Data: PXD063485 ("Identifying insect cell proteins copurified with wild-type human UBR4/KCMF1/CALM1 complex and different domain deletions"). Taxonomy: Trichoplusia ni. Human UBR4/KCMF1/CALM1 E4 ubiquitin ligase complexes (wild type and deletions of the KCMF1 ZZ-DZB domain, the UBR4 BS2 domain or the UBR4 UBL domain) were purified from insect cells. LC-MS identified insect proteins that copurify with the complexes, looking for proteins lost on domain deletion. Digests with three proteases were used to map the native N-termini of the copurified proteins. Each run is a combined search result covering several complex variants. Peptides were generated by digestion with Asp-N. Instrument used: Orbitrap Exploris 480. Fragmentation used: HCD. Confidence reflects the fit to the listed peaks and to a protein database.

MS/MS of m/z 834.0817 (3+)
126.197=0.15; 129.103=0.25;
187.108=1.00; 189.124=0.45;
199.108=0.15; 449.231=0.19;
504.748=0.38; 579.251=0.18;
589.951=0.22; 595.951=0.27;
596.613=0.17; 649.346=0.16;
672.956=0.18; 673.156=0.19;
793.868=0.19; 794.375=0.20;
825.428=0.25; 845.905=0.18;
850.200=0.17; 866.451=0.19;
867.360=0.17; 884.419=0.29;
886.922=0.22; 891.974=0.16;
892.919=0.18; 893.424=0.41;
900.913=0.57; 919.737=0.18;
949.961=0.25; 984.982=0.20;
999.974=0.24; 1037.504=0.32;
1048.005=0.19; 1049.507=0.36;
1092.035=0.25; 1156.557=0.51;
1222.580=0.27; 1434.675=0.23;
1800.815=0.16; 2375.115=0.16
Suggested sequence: DVPTQRGAPDGQPDTHQPTIAEIG
Confidence: good, 90%
Next best: none found
Intensity explained: 50%
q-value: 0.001
Protein match: LOW QUALITY PROTEIN: myosin-I heavy chain-like (LOC113506694, A0A7E5WYR6)
Protein's organism: Trichoplusia ni
Order not fixed by the main ion series: D1-A8, P9-D10, G11-Q12, P13-D14, T15-Q17, P18-T19, I20-A21, I23-G24
Peak assignments:
m/z 189.124: y2
m/z 825.428: b8
m/z 1037.504: b10
m/z 1222.580: b12
m/z 1434.675: b14
m/z 1800.815: b17
m/z 900.913: b17(2+)
m/z 999.974: b19(2+)
m/z 1092.035: b21(2+)
m/z 1156.557: b22(2+)
m/z 893.424: y18-H2O(2+)
m/z 1048.005: b20-NH3(2+)
m/z 187.108: a2
m/z 199.108: int PT
m/z 579.251: int PDTHQ